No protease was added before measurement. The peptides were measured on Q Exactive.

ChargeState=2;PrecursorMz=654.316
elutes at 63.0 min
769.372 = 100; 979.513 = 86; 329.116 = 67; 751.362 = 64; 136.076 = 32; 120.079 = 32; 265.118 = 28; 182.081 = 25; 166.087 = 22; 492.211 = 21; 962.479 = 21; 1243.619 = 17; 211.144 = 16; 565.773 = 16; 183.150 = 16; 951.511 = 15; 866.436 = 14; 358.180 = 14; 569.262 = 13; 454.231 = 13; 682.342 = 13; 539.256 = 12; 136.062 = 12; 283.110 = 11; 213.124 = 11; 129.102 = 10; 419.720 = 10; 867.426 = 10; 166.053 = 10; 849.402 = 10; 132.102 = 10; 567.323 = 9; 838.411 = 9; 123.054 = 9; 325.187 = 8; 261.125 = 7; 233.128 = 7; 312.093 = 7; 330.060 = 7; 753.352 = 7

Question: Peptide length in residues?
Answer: Length: 11 residues.

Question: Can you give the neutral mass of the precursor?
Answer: A neutral mass of 1306.617 Da follows from (m/z − 1.00728) × 2.

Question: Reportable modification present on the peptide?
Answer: Yes. Mods: oxidation on M10.

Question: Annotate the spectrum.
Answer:
182.081	y1 +Y
329.116	y2 +M[Oxidation]
539.256	y4 +PL
211.144	b2 +LP
567.323	b5 +LNE
682.342	b6 +D
769.372	b7 +S
866.436	b8 +P
979.513	b9 +L
265.118	y2-CH4SO
751.362	b7-H2O
849.402	b8-NH3
962.479	b9-NH3
183.150	a2
951.511	a9
261.125	int LM[Oxidation]
325.187	int PLN
358.180	int PLM[Oxidation]
454.231	int PLNE
136.076	immonium Y

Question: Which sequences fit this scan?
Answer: LPLNEDSPLM[Oxidation]Y [0.98]

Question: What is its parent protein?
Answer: Zinc finger protein 644 (ZNF644, Q9H582), residues 1208 to 1218.

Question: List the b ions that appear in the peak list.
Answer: b2, b5, b6, b7, b8 and b9.

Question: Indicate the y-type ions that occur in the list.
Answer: y1, y2 and y4.